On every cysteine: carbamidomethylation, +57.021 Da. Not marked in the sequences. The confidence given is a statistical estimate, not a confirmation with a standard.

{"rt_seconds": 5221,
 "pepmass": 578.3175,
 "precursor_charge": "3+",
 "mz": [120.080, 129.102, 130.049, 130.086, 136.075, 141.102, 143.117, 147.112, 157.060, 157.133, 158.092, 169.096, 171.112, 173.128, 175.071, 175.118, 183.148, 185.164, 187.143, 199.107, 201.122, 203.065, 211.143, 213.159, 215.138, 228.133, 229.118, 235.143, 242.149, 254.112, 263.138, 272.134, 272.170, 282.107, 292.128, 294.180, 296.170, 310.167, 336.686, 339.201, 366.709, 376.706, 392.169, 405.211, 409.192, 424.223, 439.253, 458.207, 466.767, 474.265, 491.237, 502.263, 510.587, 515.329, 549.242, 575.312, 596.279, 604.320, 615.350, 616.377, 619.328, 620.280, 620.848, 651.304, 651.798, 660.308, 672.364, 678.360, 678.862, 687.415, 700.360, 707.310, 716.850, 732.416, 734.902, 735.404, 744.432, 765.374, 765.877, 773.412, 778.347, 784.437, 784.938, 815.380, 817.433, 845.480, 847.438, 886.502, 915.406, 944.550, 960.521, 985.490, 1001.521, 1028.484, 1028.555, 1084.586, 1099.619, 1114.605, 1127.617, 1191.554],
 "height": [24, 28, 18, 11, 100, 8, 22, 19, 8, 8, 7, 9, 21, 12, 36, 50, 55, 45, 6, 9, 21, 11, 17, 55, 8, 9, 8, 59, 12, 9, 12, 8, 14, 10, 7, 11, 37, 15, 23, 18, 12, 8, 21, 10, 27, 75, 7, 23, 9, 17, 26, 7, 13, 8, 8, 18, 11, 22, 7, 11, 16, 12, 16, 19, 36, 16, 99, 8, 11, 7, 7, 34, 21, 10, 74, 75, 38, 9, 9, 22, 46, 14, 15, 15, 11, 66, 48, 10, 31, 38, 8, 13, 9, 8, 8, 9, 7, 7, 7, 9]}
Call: DRHPLLDITPTAVER, secure, 99%
Modifications: none
Calculated mass: 1731.9268 Da
Share of listed intensity explained: 24%
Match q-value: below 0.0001
Protein match: Tight junction protein 3 (tjp3, A0A671U5G7)
Position in protein: 982-996
Identified fragments: 175.12 = y1+; 474.27 = y4+; 575.31 = y5+; 672.36 = y6+; 336.69 = y6++; 773.41 = y7+; 886.50 = y8+; 1001.52 = y9+; 1114.61 = y10+; 272.13 = b2+; 409.19 = b3+; 619.33 = b5+; 310.17 = b5++; 732.42 = b6+; 366.71 = b6++; 847.44 = b7+; 424.22 = b7++; 960.52 = b8+; 158.09 = y1-NH3+; 392.17 = b3-NH3+; 439.25 = PLLD internal

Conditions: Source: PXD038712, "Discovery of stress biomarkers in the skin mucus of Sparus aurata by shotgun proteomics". The sample was taken from Sparus aurata. Sample details: material: skin mucus; treatment: hypoxia. Digestion enzyme: trypsin. Analysis was carried out on Q Exactive.